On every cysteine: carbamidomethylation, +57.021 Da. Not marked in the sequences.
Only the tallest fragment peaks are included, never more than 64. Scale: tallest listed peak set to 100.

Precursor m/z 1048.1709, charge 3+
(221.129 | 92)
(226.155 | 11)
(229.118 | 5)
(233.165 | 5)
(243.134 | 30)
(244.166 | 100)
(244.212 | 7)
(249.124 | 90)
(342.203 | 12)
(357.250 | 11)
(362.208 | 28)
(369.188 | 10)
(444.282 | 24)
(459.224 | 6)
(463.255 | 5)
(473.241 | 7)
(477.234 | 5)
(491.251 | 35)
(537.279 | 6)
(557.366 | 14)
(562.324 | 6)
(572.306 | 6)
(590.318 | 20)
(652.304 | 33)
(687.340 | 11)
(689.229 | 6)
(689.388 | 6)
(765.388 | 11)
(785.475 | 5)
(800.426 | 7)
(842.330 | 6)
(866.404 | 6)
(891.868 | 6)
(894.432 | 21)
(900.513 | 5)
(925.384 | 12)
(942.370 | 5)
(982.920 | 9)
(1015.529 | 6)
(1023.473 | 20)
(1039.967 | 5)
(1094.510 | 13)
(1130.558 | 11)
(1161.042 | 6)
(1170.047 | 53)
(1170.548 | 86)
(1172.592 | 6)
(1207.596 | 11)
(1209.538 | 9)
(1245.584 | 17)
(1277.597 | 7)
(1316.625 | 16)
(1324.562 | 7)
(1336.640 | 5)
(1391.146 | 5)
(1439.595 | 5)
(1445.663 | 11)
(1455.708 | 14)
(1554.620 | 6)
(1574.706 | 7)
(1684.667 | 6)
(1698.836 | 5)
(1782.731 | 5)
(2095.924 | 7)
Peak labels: 244.166 y2+ +PK; 357.250 y3+ +I; 444.282 y4+ +S; 557.366 y5+ +I; 785.475 y7+ +EV; 900.513 y8+ +D; 1015.529 y9+ +D; 1130.558 y10+ +D; 1245.584 y11+ +D; 1316.625 y12+ +A; 1445.663 y13+ +E; 1574.706 y14+ +E; 1170.047 y21++; 1391.146 y25++; 249.124 b2+ +TF; 362.208 b3+ +I; 491.251 b4+ +E; 590.318 b5+ +V; 689.388 b6+ +V; 1172.592 b10+; 1455.708 b13+ +PAD; 226.155 y2-H2O+; 1161.042 y21-H2O++; 473.241 b4-H2O+; 572.306 b5-H2O+; 221.129 a2+; 463.255 a4+; 562.324 a5+; 229.118 int(EV); 243.134 int(IE); 342.203 int(IEV); 369.188 int(DPR); 537.279 int(PRDPA); 652.304 int(PRDPAD); 1170.548 y21++ isotope
Rank 1: TFIEVVDPRDPADIEEADDDDEVISIPK
Confidence: 0.99
Modifications: none | Molecular formula: C136H212N32O53 | Precursor error: +1.0 ppm | Share of listed intensity explained: 77% | Backbone bonds with an ion: 20 of 27 | Protein: AP-3 complex subunit delta (EHI_164810, C4M1X4) | Precursor neutral mass: 3141.491 Da

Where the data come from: The material is from Entamoeba histolytica HM-1:IMSS. The sample: strain: HM-1:IMSS; material: trophozoites; genotype: HA-EhRacM overexpression; treatment: DSP crosslinking; medium: BIS medium; extract: anti-HA co-immunoprecipitation eluate. Cleavage enzyme: trypsin. The data come from Orbitrap Fusion Lumos.